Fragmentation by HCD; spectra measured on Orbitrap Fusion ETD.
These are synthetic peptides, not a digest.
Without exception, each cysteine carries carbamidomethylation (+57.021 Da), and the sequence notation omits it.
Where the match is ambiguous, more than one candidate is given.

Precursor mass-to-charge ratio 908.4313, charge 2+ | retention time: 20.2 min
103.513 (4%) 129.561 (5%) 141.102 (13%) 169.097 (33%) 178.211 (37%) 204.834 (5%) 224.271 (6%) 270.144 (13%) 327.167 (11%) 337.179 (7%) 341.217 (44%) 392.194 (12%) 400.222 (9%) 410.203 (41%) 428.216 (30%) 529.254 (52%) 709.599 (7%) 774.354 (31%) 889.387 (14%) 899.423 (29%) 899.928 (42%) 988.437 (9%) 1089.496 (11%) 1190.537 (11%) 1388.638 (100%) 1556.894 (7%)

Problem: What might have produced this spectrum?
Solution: PATGTPTTTVDSSAPPCR (confidence 99%)

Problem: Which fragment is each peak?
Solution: {"141.102": "a2", "169.097": "b2", "270.144": "b3", "327.167": "b4", "400.222": "a5", "410.203": "b5-H2O", "428.216": "b5", "529.254": "y4", "774.354": "y7", "889.387": "y8", "899.423": "prec-H2O(2+)", "899.928": "prec-NH3(2+)", "988.437": "y9", "1089.496": "y10", "1190.537": "y11", "1388.638": "y13"}

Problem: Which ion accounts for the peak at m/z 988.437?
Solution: m/z 988.437 represents y9, namely the last 9 residues (VDSSAPPCR), charge 1+.

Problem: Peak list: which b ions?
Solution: b2, b3, b4 and b5.